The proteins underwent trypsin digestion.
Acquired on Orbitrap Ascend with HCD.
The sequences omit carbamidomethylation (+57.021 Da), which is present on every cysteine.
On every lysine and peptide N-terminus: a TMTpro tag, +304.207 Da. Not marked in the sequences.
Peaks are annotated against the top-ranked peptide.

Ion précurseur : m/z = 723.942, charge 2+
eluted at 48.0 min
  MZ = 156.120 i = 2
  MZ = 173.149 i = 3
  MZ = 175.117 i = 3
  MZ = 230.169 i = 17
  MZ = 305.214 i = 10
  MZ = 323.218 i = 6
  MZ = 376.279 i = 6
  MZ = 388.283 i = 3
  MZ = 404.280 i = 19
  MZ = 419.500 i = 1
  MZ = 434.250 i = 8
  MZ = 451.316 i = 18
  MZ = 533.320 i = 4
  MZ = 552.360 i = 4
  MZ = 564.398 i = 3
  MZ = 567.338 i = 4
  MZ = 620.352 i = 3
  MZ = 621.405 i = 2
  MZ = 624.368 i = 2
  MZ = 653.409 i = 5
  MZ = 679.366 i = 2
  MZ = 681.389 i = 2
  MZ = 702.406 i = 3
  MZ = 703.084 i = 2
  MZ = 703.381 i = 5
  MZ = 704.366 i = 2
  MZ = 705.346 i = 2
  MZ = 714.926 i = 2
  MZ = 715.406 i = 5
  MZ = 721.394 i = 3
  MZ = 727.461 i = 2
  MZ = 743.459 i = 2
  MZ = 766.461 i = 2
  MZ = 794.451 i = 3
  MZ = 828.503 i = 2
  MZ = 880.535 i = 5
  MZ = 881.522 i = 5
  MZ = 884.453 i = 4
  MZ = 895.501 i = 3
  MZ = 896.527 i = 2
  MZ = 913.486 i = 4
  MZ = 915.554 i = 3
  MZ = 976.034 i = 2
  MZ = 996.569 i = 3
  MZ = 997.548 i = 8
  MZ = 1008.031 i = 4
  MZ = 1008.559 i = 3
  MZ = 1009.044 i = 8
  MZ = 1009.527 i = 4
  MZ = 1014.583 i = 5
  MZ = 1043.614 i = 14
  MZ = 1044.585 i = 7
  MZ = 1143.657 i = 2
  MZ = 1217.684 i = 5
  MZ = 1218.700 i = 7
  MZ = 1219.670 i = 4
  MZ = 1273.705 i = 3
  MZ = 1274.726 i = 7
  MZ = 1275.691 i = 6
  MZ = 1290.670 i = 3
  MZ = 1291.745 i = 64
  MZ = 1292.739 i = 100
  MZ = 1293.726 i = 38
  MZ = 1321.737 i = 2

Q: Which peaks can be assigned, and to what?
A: whole tag (305.214) | a1 (376.279) | b1 (404.280) | y1 (451.316) | y2 (552.360) | b2 (567.338) | b3 (624.368) | y3 (653.409) | b4 (681.389) | parent-H2O++ (714.926) | y6 (880.535) | b6 (895.501) | b7 (996.569) | y7 (1043.614)

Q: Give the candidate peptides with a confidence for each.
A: VYGGLTTK
Match probability: 99%
Next best: -
Apparently also in the isolation window: EVSTYIK [z=2] - b2 (533.320) | y2 (564.398) | b3 (620.352) | y3 (727.461) | y4 (828.503) | b6 (997.548)